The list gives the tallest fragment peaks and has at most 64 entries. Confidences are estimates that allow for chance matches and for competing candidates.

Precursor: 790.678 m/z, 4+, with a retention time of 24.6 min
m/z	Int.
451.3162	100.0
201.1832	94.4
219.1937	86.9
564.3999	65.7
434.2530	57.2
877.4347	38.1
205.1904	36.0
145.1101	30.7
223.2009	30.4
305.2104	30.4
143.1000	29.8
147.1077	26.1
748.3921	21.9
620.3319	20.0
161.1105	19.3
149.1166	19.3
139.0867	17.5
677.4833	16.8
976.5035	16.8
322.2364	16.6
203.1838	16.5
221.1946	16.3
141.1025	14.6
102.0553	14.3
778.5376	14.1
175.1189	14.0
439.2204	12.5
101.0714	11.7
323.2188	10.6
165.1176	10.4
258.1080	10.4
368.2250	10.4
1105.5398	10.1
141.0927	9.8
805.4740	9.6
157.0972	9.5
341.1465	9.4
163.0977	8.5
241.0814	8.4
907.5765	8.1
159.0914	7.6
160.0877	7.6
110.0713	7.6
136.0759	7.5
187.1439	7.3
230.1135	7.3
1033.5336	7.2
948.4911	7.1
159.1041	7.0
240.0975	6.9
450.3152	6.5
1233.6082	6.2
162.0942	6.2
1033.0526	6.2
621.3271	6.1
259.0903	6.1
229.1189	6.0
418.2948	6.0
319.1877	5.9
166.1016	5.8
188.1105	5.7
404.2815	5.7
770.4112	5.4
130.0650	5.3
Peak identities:
y1 451.3162
y2 564.3999
y3 677.4833
y4 778.5376
y5 907.5765
b1 434.2530
b2 620.3319
b3 748.3921
b4 877.4347
b5 976.5035
b6 1105.5398
b10++ 948.4911
b15-NH3++ 1233.6082
Q immonium 101.0714
E immonium 102.0553
W immonium 159.0914
whole tag 305.2104
Rank 1: [iTRAQ8plex]-EWQEVEENDK[iTRAQ8plex]TQQETLLK[iTRAQ8plex]
Estimated confidence: very high, 99%
Other possibilities: none
Chemical formula: C117[13C]21H223N34[15N]3O46; Theoretical neutral mass: 3158.6864 Da; Explained intensity: 38%; Precursor neutral mass: 3158.683 Da; Order taken from the database: E7-K10, T11-Q13

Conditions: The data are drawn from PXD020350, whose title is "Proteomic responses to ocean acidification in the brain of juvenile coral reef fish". Species: Acanthochromis polyacanthus. Sample conditions: material: whole brain; time: juvenile, 5 weeks old; extract: protein, tryptic peptides, SCX fractionated; mixed channels: control and elevated CO2 (short-term, long-term, inter-generational) for sensitive and tolerant parental phenotypes. Proteins were digested with trypsin. Acquisition was done on Q Exactive HF.